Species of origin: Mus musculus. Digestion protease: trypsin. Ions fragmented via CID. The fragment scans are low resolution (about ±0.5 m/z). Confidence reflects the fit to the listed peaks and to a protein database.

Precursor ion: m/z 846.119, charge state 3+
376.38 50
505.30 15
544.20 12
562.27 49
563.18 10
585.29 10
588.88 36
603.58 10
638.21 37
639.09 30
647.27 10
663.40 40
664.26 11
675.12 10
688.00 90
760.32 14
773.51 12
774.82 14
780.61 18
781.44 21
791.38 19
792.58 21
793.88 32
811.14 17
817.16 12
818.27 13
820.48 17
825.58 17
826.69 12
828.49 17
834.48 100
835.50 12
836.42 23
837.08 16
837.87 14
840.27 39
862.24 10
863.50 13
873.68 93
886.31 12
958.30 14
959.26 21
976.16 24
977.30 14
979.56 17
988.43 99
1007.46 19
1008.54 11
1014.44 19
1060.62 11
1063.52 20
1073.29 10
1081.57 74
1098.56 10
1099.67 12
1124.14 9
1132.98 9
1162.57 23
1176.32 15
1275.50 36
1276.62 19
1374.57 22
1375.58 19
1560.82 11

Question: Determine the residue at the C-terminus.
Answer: Lysine, symbol K.

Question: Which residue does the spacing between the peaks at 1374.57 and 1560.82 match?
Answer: The interval measures 186.25 and matches tryptophan (W), residue mass 186.08.

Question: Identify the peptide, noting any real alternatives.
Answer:
1) [TMT6plex]-FASAGDDGIIVVWNAQTGEK[TMT6plex], 99%

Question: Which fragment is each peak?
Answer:
  988.43 b17^2
  873.68 b15^2
  688.00 b12^2
  376.38 y1
  562.27 y3
  663.40 y4 or b5
  840.27 parent-H2O^3
  638.21 b11^2
  588.88 b10^2
  1275.50 b11
  793.88 y12^2
  1162.57 y8
  1374.57 b12
  1063.52 b9
  1007.46 b18-H2O^2
  791.38 y5
  1375.58 b12 13C
  1276.62 b11 13C
  505.30 y2
  760.32 b6-H2O
  544.20 y3-H2O
  1560.82 b13
  862.24 y6
  563.18 y3 13C

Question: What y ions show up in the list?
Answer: y1, y2, y3, y5, y6, y8 and y12.